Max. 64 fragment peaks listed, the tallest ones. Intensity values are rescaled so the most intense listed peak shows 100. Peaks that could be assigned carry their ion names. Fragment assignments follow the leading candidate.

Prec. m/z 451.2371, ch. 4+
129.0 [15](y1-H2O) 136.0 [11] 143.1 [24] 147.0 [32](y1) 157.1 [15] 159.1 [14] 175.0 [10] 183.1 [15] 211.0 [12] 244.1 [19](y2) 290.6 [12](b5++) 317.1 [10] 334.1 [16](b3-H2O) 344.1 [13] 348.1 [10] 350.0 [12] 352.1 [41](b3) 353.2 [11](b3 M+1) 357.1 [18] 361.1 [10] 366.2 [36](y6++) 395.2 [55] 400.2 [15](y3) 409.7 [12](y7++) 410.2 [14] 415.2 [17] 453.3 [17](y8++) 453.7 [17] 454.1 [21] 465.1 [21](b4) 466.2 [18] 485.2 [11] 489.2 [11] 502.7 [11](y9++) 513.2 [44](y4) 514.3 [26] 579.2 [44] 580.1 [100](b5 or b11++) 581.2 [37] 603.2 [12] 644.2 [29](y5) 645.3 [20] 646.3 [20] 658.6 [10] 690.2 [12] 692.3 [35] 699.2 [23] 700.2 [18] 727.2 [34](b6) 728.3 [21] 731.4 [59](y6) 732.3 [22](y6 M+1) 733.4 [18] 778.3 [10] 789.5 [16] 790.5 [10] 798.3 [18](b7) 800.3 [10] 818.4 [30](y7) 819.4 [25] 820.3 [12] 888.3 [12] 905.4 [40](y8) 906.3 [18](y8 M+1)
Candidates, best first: {"DVHLDFAVSSSMLRPK": "near certain"}
Elemental formula: C79H128N22O24S; Theoretical neutral mass: 1800.9193 Da; Precursor mass error: +0.0 ppm; Intensity explained: 47%; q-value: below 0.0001; Taxon: Trichodesmium erythraeum; Neutral mass: 1800.919 Da

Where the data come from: The sample was prepared from Trichodesmium erythraeum IMS101. The sample: strain: IMS101. Cleaved with trypsin. Source instrument: Orbitrap Fusion. Fragments were measured at unit resolution, so match them within 0.5 m/z.